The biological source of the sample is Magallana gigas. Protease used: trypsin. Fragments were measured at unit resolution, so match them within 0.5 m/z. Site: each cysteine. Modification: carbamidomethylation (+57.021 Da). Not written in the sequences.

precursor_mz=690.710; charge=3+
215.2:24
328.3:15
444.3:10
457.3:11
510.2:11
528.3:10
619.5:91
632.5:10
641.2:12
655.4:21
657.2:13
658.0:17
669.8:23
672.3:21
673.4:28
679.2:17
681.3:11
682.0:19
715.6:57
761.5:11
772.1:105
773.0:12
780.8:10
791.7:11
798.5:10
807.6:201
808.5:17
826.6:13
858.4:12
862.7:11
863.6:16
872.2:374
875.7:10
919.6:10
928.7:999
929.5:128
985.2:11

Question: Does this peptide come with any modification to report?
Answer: No.

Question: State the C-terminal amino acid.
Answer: Lysine, symbol K.

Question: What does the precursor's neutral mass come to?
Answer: Mass (neutral) 2069.108 Da, computed as (m/z − 1.00728) × 3.

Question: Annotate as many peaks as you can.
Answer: 715.6 is y13^2+, 772.1 is y14^2+ +L, 807.6 is y15^2+ +A, 872.2 is y16^2+ +E, 928.7 is y17^2+ +L, 215.2 is b2 +TL, 619.5 is b12-H2O^2+ or y17^3+

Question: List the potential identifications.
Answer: TLLEALDSLEVAFSHPLSK (confidence 0.99)